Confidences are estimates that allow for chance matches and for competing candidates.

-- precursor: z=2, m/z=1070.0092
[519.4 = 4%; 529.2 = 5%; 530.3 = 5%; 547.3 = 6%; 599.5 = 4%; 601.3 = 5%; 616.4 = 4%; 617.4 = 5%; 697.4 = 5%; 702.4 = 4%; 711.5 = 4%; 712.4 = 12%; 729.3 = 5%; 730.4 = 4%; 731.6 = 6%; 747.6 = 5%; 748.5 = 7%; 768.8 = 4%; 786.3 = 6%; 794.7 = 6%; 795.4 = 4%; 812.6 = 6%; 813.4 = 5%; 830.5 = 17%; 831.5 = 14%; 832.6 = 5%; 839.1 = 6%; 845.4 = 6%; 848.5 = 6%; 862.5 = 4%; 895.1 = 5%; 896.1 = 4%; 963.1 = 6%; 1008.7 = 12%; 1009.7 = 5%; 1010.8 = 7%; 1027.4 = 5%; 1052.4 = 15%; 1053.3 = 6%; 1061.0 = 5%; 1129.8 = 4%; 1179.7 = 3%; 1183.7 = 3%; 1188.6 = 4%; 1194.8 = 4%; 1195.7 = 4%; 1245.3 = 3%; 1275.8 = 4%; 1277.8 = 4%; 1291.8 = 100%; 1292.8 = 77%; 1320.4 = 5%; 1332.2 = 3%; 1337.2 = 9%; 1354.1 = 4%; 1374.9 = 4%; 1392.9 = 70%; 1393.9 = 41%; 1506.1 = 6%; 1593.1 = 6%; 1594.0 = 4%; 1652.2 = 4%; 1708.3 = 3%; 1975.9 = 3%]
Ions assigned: y7 = 748.5, y9 +FI = 1008.7, y11 +GE = 1194.8, y12 +P = 1291.8, y13 +T = 1392.9, y15 +SI = 1593.1, b5 = 547.3, b8 +SIT = 848.5, b5-NH3 = 530.3, b6-H2O = 616.4, b6-NH3 = 617.4, b8-H2O = 830.5, y9 M+1 = 1009.7, y12 M+1 = 1292.8, y13 M+1 = 1393.9, y15 M+1 = 1594.0
Sequence: QSSEDSITPGEFITQATAEK 0.90
Modified residues: none
Calculated monoisotopic mass: 2138.0015 Da
Intensity explained: 59%
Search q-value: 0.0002
Protein: CamS sex pheromone cAM373 (camS, A0A0H3KHJ9)
Protein positions: 250-269
Species: Staphylococcus aureus
Residues the ladder does not order: Q1-D5, S6-I7, G10-E11, F12-I13, T14-K20

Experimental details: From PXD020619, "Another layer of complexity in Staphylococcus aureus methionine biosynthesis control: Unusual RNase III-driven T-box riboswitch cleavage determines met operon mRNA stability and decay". Derived from Staphylococcus aureus subsp. aureus str. Newman. The protein sample was treated with trypsin for digestion. How were the ions fragmented? By CID. Fragments were measured at unit resolution, so match them within 0.5 m/z.